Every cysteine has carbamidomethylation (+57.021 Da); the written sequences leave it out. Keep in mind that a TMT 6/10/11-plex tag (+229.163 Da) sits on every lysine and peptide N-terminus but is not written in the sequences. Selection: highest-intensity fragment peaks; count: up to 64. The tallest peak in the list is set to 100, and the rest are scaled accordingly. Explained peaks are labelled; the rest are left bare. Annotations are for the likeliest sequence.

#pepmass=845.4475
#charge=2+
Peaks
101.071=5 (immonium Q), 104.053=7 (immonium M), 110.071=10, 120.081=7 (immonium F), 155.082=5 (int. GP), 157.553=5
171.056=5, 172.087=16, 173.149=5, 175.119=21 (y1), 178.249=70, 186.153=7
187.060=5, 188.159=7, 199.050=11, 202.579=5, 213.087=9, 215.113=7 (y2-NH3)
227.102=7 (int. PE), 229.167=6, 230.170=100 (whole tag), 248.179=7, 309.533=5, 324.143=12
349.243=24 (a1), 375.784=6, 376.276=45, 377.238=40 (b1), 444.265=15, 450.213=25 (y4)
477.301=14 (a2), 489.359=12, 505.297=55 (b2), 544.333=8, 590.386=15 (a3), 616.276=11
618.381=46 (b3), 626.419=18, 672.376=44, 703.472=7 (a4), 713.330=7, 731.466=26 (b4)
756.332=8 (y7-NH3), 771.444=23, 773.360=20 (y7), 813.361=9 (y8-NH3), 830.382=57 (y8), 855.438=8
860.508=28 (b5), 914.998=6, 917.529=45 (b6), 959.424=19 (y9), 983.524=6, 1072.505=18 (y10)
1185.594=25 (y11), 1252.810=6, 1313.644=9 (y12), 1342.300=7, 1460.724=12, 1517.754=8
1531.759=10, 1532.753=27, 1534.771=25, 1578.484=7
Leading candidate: FQLLEGPPESMGR
Match confidence: 0.99
PTMs: only the fixed ones; Monoisotopic mass: 1688.8759 Da; Error: +2.7 ppm; Precursor neutral mass: 1688.880 Da; Residues whose order the peaks leave open: P7-E9, S10-G12

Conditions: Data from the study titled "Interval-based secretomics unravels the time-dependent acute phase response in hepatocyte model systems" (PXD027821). This one is from Homo sapiens. Recorded for this sample: material: secretome (cell culture supernatant). Cleaved with trypsin. Instrument = Q Exactive.